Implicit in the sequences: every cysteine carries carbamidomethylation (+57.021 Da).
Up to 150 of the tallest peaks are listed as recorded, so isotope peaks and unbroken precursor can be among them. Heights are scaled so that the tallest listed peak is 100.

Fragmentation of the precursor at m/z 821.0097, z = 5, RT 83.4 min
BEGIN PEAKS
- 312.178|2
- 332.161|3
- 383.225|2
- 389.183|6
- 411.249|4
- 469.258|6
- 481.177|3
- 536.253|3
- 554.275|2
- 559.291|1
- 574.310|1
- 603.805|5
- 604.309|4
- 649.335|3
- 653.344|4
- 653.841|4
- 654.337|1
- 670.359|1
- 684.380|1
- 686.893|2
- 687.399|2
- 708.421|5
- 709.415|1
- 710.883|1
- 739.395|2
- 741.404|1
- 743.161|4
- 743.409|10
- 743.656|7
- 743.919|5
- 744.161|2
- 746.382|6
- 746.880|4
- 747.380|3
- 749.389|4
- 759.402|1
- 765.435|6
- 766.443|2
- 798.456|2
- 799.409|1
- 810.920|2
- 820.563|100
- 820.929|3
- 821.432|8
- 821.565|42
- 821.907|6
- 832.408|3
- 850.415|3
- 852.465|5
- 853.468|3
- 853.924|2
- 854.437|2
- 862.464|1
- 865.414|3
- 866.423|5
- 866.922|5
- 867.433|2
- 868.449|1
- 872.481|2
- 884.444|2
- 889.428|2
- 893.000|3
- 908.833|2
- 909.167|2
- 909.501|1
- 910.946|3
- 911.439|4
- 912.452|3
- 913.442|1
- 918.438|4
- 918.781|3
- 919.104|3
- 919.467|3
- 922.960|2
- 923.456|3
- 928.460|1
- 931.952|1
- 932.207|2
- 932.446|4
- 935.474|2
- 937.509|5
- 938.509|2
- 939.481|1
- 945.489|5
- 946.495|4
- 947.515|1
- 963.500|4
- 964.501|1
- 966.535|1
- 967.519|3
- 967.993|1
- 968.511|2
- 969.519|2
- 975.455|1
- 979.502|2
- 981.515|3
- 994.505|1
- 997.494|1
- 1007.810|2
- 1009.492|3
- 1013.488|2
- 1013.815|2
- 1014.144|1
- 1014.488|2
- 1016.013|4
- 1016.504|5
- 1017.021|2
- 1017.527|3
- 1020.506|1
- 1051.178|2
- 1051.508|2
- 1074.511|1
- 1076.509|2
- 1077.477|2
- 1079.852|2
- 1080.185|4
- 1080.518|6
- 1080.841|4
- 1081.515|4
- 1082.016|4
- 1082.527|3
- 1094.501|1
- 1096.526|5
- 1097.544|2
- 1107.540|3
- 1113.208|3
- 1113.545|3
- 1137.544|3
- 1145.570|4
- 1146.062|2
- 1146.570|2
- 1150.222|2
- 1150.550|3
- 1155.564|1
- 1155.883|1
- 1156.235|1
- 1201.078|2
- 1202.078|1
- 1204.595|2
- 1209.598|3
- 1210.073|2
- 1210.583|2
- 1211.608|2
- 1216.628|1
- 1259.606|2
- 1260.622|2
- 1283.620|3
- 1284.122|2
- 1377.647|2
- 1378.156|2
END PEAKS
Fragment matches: 312.178 (y2); 411.249 (y3); 708.421 (y6); 765.435 (y7); 383.225 (y7^2); 852.465 (y8); 981.515 (y9); 1096.526 (y10); 1259.606 (y11); 866.423 (y15^2); 922.960 (y16^2); 1016.013 (y17^2); 1145.570 (y19^2); 1210.073 (y20^2); 1283.620 (y21^2); 1377.647 (y23^2); 536.253 (b4); 649.335 (b5); 850.415 (b8); 963.500 (b9); 1201.078 (y20-H2O^2); 332.161 (b3-H2O); 832.408 (b8-H2O); 945.489 (b9-H2O); 1216.628 (b12-H2O); 766.443 (y7 iso1); 853.468 (y8 iso1); 866.922 (y15^2 iso1); 923.456 (y16^2 iso1); 946.495 (b9-H2O iso1); 964.501 (b9 iso1); 1210.583 (y20^2 iso1); 1284.122 (y21^2 iso1); 1378.156 (y23^2 iso1)
Potential peptides: {"YSVWIGGSILASLSTFQ(deam)QMWISKQEYDESGPSIVHR": "about even, 55%", "YSVWIGGSILASLSTFQQMWISKQEYDESGPSIVHR at M+1": "less likely, 25%", "YSVWIGGSILASLSTFQQ(deam)MWISKQEYDESGPSIVHR": "less likely, 15%"}
Observed mass: 4100.012 Da

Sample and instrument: Biological source: Homo sapiens. Conditions of this sample: strain: HCA2-hTert; material: primary fibroblasts; genotype: ATG5 knockout; treatment: heavy SILAC labeling (13C6 Arg, 13C6 Lys); time: 4 days of labeling; medium: SILAC MEM with 15% dialyzed FBS; setting: confluent quiescent culture; fraction: 8. Protease: trypsin. How were the ions fragmented? By HCD.